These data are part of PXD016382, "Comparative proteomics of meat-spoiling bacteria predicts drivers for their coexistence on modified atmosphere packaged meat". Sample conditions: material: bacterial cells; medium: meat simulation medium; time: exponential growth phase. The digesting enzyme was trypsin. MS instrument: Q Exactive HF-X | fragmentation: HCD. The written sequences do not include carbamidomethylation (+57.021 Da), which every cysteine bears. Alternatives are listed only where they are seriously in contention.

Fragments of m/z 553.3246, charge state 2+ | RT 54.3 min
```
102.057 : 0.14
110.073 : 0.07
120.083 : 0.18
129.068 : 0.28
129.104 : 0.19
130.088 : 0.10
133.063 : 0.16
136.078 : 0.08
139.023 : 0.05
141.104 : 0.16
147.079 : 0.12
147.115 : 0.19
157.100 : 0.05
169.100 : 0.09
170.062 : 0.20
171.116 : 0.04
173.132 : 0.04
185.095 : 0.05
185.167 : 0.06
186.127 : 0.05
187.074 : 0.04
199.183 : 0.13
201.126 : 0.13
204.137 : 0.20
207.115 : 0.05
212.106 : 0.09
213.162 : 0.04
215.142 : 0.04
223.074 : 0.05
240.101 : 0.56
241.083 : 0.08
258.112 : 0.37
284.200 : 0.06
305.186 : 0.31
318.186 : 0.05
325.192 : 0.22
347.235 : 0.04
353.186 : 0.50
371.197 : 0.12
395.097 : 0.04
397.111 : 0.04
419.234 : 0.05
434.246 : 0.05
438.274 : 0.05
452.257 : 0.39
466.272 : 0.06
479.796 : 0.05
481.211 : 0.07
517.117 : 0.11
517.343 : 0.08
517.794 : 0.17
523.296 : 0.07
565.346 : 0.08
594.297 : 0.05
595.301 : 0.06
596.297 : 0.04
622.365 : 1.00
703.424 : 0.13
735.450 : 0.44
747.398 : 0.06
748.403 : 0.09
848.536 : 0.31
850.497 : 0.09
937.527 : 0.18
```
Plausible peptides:
  EQLIGIFTGK	very strong, 99%
Modifications: none; Elemental formula: C51H84N12O15; Theoretical neutral mass: 1104.6179 Da; Error: +15.1 ppm; Intensity explained: 62%; Cleavages seen: 8 of 9; Source protein: Phosphate-binding protein (pstS, A0A1D2LUP7); Position in protein: 134-143; Protein's organism: Brochothrix thermosphacta; Observed mass: 1104.635 Da
Annotation: 102.057 [a1+] | 120.083 [immonium F] | 129.104 [y1-H2O+] | 130.088 [y1-NH3+] | 147.115 [y1+] | 171.116 [IG internal] | 186.127 [y2-H2O+] | 204.137 [y2+] | 240.101 [b2-H2O+] | 241.083 [b2-NH3+] | 258.112 [b2+] | 284.200 [LIG internal] | 305.186 [y3+] | 318.186 [GIF internal] | 353.186 [b3-H2O+] | 371.197 [b3+] | 419.234 [GIFT internal] | 434.246 [y4-H2O+] | 452.257 [y4+] | 466.272 [b4-H2O+] | 479.796 [y9-H2O++] | 523.296 [b5-H2O+] | 565.346 [y5+] | 622.365 [y6+] | 735.450 [y7+] | 848.536 [y8+]
Further peaks fit a co-eluting peptide: DIHDILTVGDEVTVK/3 at m/z 551.97, with 347.235 [y3+] | 481.211 [b4+] | 594.297 [b5+] | 747.398 [y7+]